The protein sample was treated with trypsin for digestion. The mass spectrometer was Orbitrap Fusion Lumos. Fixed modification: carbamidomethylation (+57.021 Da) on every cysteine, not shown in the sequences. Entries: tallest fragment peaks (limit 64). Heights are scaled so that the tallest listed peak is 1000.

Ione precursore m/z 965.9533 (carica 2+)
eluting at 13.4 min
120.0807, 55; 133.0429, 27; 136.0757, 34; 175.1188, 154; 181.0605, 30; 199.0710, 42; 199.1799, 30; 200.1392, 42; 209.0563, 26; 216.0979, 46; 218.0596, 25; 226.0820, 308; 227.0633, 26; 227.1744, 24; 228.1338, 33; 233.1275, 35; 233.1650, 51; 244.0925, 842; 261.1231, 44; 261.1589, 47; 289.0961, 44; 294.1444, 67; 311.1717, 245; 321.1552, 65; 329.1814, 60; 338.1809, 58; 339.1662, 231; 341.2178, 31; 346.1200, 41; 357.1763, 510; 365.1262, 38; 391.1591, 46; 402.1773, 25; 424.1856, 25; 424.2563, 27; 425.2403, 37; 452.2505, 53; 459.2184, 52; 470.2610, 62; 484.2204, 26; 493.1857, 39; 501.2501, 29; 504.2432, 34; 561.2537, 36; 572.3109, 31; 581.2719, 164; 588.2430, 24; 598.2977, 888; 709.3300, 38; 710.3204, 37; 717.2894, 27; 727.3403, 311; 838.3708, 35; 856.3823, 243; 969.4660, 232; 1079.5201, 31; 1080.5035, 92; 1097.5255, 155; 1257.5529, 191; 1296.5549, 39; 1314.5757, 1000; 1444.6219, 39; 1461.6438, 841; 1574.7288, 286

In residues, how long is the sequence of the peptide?
It has 15 residues.

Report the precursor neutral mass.
That works out to 1929.892 Da: (m/z − 1.00728) × 2.

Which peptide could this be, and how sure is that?
ENILFGCQLEEPYYR [99%]

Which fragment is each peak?
1314.5757: y10+
598.2977: y4+
244.0925: b2+
1461.6438: y11+
357.1763: b3+
727.3403: y5+
226.0820: b2-H2O+
1574.7288: y12+
856.3823: y6+
969.4660: y7+
339.1662: b3-H2O+
1257.5529: y9+
581.2719: y4-NH3+
1097.5255: y8+
175.1188: y1+
1080.5035: y8-NH3+
321.1552: y2-NH3+
470.2610: b4+
329.1814: a3+
338.1809: y2+
120.0807: imm. F
452.2505: b4-H2O+
233.1650: int LF-CO
261.1589: int LF
216.0979: a2+
289.0961: int CQ
261.1231: int PY
200.1392: int NI-CO
346.1200: int GCQ
1444.6219: y11-NH3+
493.1857: int FGCQ
1296.5549: y10-H2O+
365.1262: int FGC
709.3300: y5-H2O+
710.3204: y5-NH3+
838.3708: y6-H2O+
233.1275: int PY-CO
136.0757: imm. Y
228.1338: int NI
1079.5201: y8-H2O+
341.2178: int NIL
199.1799: int IL-CO
501.2501: y3+
133.0429: imm. C(cam)
227.0633: b2-NH3+
484.2204: y3-NH3+
218.0596: int GC
402.1773: int CQL
424.1856: int PYY
227.1744: int IL

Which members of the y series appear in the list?
y1, y2, y3, y4, y5, y6, y7, y8, y9, y10, y11 and y12.

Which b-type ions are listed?
b2, b3 and b4.

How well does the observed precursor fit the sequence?
Computed m/z 965.9538, giving -0.5 ppm error.

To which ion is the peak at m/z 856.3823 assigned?
m/z 856.3823 is assigned as y6+, that is, the last 6 residues (EEPYYR), charge 1+.